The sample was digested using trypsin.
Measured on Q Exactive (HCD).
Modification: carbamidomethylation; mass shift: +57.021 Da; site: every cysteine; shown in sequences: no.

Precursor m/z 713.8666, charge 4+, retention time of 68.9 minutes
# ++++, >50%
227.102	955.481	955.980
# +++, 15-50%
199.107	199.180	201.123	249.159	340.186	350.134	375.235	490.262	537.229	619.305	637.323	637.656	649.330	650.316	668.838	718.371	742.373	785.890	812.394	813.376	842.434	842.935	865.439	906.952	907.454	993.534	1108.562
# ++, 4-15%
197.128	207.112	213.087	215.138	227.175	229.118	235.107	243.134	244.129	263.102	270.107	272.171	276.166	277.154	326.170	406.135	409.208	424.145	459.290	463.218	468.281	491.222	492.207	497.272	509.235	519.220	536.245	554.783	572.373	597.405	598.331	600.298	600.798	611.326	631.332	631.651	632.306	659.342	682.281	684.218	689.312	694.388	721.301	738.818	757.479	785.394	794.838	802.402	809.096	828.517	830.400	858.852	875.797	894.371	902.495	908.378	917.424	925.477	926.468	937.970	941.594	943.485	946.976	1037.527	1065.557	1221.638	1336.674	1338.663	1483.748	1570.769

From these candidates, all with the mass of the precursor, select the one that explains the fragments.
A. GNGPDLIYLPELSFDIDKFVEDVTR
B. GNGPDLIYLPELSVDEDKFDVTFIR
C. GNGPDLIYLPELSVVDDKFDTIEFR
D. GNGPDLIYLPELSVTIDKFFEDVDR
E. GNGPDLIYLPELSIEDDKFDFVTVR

A - GNGPDLIYLPELSFDIDKFVEDVTR.

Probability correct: 99%
Annotation:
199.107  int. PE-CO
199.180  int. LI-CO
201.123  int. LS
207.112  int. SF-CO
213.087  int. PD
215.138  int. EL-CO
227.102  int. PE
227.175  int. LI
229.118  int. DL
235.107  int. SF
243.134  int. EL
244.129  int. DK
249.159  int. IY-CO
263.102  int. FD
270.107  int. GPD
276.166  y2
277.154  int. IY
326.170  int. PDL
340.186  int. LPE
350.134  int. SFD
375.235  y3
424.145  b5-NH3
463.218  int. LSFD
490.262  y4
497.272  y8++
536.245  b6-H2O
537.229  b6-NH3
554.783  y9++
611.326  y10++
619.305  y5
637.323  y16+++
637.656  y16+++ iso1
649.330  b7-H2O
650.316  b7-NH3
668.838  y11++
689.312  int. PELSFD
718.371  y6
742.373  y12++
785.890  y13++
812.394  b8-H2O
813.376  b8-NH3
830.400  b8
842.434  y14++
842.935  y14++ iso1
865.439  y7
906.952  y15++
907.454  y15++ iso1
925.477  b9-H2O
926.468  b9-NH3
943.485  b9
946.976  y16-NH3++
955.481  y16++
955.980  y16++ iso1
993.534  y8
1108.562  y9
1221.638  y10
1336.674  y11
1483.748  y12
1570.769  y13